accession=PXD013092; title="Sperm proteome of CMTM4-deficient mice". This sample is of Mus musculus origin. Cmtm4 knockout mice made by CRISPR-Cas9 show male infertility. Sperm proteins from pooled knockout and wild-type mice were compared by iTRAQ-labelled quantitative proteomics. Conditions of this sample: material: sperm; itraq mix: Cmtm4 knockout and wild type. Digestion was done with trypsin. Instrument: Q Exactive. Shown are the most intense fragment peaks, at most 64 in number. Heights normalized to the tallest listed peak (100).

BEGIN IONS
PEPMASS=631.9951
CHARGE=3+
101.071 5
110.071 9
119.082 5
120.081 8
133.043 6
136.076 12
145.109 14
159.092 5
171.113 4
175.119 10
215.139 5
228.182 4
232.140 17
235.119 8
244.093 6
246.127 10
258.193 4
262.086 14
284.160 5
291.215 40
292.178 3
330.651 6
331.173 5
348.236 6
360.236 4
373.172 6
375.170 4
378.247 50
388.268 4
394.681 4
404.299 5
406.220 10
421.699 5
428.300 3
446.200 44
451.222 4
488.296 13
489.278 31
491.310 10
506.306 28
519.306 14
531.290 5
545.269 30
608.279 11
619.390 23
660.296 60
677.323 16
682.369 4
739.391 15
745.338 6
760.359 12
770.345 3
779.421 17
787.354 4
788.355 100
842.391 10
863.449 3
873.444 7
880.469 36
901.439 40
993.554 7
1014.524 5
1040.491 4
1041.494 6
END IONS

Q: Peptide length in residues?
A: Length: 14 residues.

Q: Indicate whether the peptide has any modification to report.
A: Modified: yes (an iTRAQ 4-plex tag on the N-terminus, carbamidomethylation on C10 and an iTRAQ 4-plex tag on K14).

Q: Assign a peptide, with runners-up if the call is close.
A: (itraq4)-GEDVDQLITC(cam)IQSK(itraq4) - fairly confident, 90%

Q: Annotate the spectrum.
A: 101.071 immonium Q, 133.043 immonium C(cam), 145.109 whole tag, 215.139 int IT, 244.093 int DQ, 262.086 int TC(cam), 291.215 y1, 331.173 b2, 360.236 y2-H2O, 375.170 int ITC(cam), 378.247 y2, 446.200 b3, 488.296 y3-H2O, 489.278 y3-NH3, 506.306 y3, 545.269 b4, 619.390 y4, 660.296 b5, 760.359 a6, 770.345 b6-H2O, 779.421 y5, 788.355 b6, 863.449 y6-NH3, 873.444 a7, 880.469 y6, 901.439 b7, 993.554 y7, 1014.524 b8

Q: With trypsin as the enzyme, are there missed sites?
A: None.